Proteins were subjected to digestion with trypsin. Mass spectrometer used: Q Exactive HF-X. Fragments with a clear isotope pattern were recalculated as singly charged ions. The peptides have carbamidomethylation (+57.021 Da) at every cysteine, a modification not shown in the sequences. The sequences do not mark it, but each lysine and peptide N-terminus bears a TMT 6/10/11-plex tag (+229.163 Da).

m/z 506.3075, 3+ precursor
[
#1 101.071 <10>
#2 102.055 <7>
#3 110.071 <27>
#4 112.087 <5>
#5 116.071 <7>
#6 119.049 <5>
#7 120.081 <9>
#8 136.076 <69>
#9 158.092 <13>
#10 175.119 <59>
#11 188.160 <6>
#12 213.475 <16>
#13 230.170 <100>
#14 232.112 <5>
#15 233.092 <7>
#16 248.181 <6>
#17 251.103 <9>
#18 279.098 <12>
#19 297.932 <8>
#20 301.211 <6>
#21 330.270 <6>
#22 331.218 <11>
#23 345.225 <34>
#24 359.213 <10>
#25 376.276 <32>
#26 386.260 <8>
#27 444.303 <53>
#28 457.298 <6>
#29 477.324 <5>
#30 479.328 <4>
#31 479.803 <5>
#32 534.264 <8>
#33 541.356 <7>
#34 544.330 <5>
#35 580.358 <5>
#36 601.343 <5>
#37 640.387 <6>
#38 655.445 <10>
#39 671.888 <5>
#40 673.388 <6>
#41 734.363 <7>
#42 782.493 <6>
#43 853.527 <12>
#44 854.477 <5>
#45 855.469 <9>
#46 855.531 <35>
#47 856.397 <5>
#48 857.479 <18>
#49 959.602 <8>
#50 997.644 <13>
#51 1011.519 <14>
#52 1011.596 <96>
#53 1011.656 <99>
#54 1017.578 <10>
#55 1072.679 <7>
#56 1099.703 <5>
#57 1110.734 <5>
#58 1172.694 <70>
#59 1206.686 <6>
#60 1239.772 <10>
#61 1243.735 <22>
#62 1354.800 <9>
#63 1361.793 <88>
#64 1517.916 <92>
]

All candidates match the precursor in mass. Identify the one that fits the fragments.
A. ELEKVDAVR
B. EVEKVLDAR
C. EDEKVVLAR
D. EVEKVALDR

A. Ion matches (b and y): 7 for A, 2 for B, 2 for C and 2 for D.

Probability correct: 0.98
Fragment annotation: [(175.119, "y1+"), (345.225, "y3+"), (359.213, "b1+"), (601.343, "b3+"), (479.803, "b4++"), (1172.694, "b6+"), (1243.735, "b7+"), (158.092, "y1-NH3+"), (331.218, "a1+"), (444.303, "a2+"), (102.055, "immonium E"), (112.087, "immonium R-NH3"), (230.170, "tag ion")]